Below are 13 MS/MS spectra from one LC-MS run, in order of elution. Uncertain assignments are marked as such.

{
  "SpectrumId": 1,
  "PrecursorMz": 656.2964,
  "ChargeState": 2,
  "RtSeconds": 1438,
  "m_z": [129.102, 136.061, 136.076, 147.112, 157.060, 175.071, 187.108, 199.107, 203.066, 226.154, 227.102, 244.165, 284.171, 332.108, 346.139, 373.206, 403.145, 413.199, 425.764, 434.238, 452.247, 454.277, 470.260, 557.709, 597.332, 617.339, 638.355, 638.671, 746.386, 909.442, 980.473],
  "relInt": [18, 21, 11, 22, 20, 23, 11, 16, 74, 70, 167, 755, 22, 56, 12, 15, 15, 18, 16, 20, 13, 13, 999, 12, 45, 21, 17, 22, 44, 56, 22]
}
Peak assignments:
129.10	y1-H2O
136.08	Y immonium
147.11	y1
175.07	a2
203.07	b2
284.17	y2
332.11	b3
403.15	b4
454.28	y4
617.34	y5
746.39	y6
909.44	y7
980.47	y8
Top hit: SDEAYEYGIHK
Certainty: 90%
Cleavages seen: 8 of 10
Stretches of unproven order: S1-D2, G8-I9

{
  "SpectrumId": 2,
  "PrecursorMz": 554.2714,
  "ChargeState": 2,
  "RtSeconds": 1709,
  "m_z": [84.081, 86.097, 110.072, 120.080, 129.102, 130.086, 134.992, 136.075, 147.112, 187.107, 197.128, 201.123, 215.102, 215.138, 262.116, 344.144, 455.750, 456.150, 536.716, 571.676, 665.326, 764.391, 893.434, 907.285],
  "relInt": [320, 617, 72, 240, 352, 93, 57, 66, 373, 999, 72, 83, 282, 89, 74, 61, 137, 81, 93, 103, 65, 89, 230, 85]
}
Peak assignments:
84.08	K-NH3 immonium
129.10	y1-H2O
130.09	y1-NH3
147.11	y1
187.11	a2
215.10	b2
344.14	b3
665.33	y6
764.39	y7
893.43	y8
Top hit: DVEVNTTAMK
Certainty: 90%
Cleavages seen: 4 of 9
Stretches of unproven order: D1-V2, N5-M9

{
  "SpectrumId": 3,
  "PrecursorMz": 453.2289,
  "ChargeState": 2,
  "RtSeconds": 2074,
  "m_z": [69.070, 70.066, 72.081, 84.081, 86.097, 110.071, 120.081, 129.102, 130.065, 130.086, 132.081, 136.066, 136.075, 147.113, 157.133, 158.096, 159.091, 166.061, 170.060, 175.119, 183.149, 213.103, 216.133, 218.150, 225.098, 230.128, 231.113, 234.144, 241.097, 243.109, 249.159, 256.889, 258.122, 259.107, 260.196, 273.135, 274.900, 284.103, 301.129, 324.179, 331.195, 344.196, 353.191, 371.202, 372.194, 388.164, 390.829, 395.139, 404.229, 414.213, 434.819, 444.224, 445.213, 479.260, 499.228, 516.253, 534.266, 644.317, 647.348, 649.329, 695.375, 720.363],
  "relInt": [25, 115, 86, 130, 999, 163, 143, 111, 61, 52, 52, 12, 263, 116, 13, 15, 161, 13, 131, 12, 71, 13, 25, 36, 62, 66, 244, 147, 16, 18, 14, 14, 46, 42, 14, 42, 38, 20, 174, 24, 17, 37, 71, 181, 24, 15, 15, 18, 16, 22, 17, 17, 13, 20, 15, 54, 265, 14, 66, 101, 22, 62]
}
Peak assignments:
84.08	K-NH3 immonium
86.10	L/I immonium
110.07	H immonium
120.08	F immonium
129.10	y1-H2O
130.09	y1-NH3
136.08	Y immonium
147.11	y1
216.13	y2-H2O
225.10	int. HS
231.11	a2
234.14	y2
241.10	b2-H2O
259.11	b2
273.14	int. YH-CO
301.13	int. YH
324.18	y5²⁺
344.20	a3
353.19	y3-H2O
371.20	y3
372.19	b3
414.21	int. IYH
444.22	precursor-H2O²⁺
516.25	y4-H2O
534.27	y4
647.35	y5
Top hit: [-17.0265]-QFIYHSK
Certainty: 99%
Cleavages seen: 5 of 6
Stretches of unproven order: Q1-F2

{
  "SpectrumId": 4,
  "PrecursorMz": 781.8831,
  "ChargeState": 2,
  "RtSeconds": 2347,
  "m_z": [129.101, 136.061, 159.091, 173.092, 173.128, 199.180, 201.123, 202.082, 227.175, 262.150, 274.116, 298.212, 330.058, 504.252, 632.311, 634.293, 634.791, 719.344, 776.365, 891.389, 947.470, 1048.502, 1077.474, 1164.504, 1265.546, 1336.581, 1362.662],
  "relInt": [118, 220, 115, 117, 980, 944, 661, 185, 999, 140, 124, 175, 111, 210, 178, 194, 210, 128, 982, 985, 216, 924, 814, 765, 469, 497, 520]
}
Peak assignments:
159.09	W immonium
173.09	int. AT
199.18	a2
227.18	b2
262.15	y2
274.12	int. SW
298.21	b3
504.25	y5
632.31	y6
719.34	y7
776.37	y8
891.39	y9
1077.47	y10
1164.50	y11
1265.55	y12
1336.58	y13
Top hit: LLATSWDGSQGNASR
Certainty: 99%
Cleavages seen: 10 of 14
Stretches of unproven order: G11-A13, S14-R15

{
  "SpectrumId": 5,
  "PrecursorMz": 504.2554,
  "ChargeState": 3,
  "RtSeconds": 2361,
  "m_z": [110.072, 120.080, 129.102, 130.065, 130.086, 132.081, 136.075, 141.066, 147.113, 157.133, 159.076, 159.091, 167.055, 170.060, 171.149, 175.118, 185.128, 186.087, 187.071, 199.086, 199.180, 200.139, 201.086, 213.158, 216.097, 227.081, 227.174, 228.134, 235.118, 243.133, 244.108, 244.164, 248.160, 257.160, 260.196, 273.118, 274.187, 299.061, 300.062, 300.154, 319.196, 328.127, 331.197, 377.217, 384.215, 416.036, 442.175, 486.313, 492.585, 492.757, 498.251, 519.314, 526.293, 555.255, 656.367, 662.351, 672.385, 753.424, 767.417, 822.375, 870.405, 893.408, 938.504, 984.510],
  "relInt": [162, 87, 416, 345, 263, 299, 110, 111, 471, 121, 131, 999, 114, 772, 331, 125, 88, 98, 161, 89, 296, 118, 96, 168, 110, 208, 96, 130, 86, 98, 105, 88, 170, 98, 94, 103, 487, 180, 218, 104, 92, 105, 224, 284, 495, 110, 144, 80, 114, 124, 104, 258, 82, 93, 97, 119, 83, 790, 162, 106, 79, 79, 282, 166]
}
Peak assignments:
110.07	H immonium
129.10	y1-H2O
130.09	y1-NH3
147.11	y1
159.09	W immonium
171.15	a2
498.25	precursor-H2O³⁺
870.41	y7
Top hit: VVAELEGHEDWVK
Certainty: 60%

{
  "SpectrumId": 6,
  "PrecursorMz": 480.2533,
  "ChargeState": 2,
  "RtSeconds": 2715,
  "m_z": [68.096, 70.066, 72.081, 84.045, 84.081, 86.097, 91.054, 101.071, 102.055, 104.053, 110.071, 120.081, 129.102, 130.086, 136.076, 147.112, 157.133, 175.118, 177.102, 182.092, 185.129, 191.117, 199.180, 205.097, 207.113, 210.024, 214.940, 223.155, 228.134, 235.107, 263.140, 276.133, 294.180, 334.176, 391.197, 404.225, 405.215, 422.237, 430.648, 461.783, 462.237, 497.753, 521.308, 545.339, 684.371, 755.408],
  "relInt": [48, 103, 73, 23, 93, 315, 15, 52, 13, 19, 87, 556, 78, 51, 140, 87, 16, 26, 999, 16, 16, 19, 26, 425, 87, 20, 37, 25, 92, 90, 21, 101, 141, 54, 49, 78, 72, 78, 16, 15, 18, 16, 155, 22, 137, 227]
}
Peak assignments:
72.08	V immonium
84.05	Q-NH3 immonium
84.08	K-NH3 immonium
101.07	Q immonium
120.08	F immonium
129.10	y1-H2O
130.09	y1-NH3
136.08	Y immonium
147.11	y1
177.10	a2
205.10	b2
207.11	int. AY-CO
228.13	int. VQ
235.11	int. AY
263.14	int. YV
276.13	b3
294.18	y2
334.18	y5-NH3²⁺
391.20	int. YVQ
404.23	y3-H2O
405.22	y3-NH3
422.24	y3
462.24	int. AYVQ
521.31	y4
684.37	y5
755.41	y6
Top hit: GFAYVQFK
Certainty: 99%
Cleavages seen: 6 of 7
Stretches of unproven order: G1-F2

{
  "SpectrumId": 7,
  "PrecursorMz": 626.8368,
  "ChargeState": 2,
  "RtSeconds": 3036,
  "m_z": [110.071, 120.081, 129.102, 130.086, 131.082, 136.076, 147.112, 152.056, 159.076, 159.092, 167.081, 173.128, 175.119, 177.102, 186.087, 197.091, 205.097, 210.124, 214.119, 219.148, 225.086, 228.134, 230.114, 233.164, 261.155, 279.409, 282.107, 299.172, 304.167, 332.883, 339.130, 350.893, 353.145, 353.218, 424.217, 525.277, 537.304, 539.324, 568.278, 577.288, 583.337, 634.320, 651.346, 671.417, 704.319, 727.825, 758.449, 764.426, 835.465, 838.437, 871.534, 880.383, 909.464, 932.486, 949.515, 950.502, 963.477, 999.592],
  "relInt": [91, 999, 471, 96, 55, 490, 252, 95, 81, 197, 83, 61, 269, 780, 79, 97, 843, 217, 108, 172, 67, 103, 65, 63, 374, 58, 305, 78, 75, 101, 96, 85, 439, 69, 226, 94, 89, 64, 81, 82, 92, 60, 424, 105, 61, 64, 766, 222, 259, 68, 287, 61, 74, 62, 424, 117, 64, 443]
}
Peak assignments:
120.08	F immonium
129.10	y1-H2O
130.09	y1-NH3
136.08	Y immonium
147.11	y1
177.10	a2
186.09	int. NA
205.10	b2
214.12	int. VN
228.13	int. IN
261.16	y2
299.17	int. NAI
304.17	b3
424.22	y3
537.30	y4
634.32	y5-NH3
651.35	y5
764.43	y6
835.47	y7
932.49	y8-NH3
949.52	y8
Top hit: GFVNAINLYNK
Certainty: 99%
Cleavages seen: 9 of 10
Stretches of unproven order: G1-F2

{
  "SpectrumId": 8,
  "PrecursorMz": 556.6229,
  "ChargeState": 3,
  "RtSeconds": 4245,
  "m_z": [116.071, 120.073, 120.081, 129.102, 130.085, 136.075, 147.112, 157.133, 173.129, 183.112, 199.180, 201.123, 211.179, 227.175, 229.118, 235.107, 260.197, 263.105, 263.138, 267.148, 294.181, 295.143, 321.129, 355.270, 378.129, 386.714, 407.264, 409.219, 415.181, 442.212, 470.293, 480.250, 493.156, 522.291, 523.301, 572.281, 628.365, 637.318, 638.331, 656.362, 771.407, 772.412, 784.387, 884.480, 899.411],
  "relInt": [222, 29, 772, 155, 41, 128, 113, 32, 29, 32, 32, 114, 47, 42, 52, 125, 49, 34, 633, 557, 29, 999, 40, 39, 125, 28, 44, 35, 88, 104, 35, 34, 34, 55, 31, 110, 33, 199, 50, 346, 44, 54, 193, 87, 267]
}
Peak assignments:
120.08	F immonium
129.10	y1-H2O
130.09	y1-NH3
147.11	y1
260.20	y2
355.27	b3
378.13	int. DFD
407.26	y3
415.18	int. LDGE
470.29	b4
493.16	int. DFDD
522.29	y4
628.37	a6
637.32	y5
656.36	b6
784.39	y6
884.48	b8
899.41	y7
Top hit: KLLDGELDFDDFLK
Certainty: 99%
Cleavages seen: 10 of 13
Stretches of unproven order: K1-L3, G5-E6

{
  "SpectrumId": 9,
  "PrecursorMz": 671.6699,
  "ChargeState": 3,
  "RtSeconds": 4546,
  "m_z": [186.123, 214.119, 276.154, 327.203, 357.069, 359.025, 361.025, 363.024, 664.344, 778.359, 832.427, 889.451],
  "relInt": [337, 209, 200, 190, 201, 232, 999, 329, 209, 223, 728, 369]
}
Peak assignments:
186.12	a2
214.12	b2
327.20	b3
664.34	y6
832.43	y8
889.45	y9
Top hit: NVIFFVTDGMGPASLSMAR
Certainty: 90%
Cleavages seen: 5 of 18
Stretches of unproven order: N1-V2, F4-M10, P12-A13, S14-R19

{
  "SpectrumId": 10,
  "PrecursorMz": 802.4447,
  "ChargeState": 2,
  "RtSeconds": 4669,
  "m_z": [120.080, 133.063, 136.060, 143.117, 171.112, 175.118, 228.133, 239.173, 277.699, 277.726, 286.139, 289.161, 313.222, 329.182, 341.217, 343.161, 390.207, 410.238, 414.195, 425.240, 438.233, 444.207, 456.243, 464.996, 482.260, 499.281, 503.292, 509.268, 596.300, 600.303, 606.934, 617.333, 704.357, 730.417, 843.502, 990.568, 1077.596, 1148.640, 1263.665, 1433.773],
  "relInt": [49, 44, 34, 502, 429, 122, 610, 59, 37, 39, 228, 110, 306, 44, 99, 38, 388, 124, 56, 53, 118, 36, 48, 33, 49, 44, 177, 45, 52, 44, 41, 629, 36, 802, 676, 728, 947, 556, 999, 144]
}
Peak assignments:
120.08	F immonium
143.12	a2
171.11	b2
175.12	y1
228.13	b3
286.14	int. GLD
289.16	y2
313.22	a4
329.18	int. NIT
341.22	b4
390.21	y3
438.23	b5-H2O
456.24	b5
503.29	y4
509.27	b6-H2O
596.30	b7-H2O
600.30	y5-NH3
617.33	y5
730.42	y6
843.50	y7
990.57	y8
1077.60	y9
1148.64	y10
1263.67	y11
1433.77	y13
Top hit: GLGLDASFLLNITNR
Certainty: 99%
Cleavages seen: 13 of 14
Stretches of unproven order: G1-L2

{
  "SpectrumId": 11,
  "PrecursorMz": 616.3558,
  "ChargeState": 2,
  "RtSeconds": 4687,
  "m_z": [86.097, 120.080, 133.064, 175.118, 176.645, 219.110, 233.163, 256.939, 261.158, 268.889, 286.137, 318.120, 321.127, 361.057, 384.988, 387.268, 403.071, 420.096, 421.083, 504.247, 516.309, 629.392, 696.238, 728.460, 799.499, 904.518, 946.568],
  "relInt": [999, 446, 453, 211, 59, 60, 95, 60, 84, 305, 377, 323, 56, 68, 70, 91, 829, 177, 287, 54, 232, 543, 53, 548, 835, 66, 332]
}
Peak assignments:
86.10	L/I immonium
120.08	F immonium
175.12	y1
219.11	int. FA
233.16	int. LF-CO
261.16	int. LF
286.14	b3
387.27	y3
504.25	b5
516.31	y4
629.39	y5
728.46	y6
799.50	y7
946.57	y8
Top hit: GDLFAVLEIVR
Certainty: 99%
Cleavages seen: 7 of 10
Stretches of unproven order: G1-L3, I9-V10

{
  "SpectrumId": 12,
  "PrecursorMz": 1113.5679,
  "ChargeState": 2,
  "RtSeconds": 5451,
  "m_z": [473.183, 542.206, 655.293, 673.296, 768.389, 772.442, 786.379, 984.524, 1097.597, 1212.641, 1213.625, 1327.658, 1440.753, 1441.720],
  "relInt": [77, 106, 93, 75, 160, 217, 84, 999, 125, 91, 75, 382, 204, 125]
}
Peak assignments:
473.18	int. IEDD
655.29	b6-H2O
673.30	b6
768.39	b7-H2O
772.44	y6
786.38	b7
984.52	y8
1097.60	y9
1212.64	y10
1327.66	y11
1440.75	y12
Top hit: ISIEDDLLDDIPDWNIIAR
Certainty: 90%
Cleavages seen: 7 of 18
Stretches of unproven order: I1-D6, P12-D13, W14-R19

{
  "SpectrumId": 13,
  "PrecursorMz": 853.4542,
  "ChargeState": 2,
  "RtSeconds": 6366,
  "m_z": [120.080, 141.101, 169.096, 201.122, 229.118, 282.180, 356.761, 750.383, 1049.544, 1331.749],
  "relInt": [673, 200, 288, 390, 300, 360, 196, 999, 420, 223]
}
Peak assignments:
120.08	F immonium
141.10	int. PA-CO
169.10	int. PA
201.12	a2
229.12	b2
282.18	int. PAL
750.38	y6
1049.54	y8
Top hit: DLFPALWIPDLFMK
Certainty: 60%

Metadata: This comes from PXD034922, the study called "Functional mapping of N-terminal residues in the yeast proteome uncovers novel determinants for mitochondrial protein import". Sample: Saccharomyces cerevisiae. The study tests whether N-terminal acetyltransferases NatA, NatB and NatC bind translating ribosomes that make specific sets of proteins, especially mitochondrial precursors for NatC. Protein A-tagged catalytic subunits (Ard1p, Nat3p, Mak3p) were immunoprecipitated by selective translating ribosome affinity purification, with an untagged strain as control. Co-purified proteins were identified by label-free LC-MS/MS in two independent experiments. Recorded for this sample: strain: BY4741; material: cells; genotype: ARD1-protein A tagged; treatment: bait Ard1p (NatA); extract: IgG affinity purification of translating ribosomes (sel-TRAP). The digest was prepared with trypsin. Instrument = Q Exactive; fragmentation = HCD.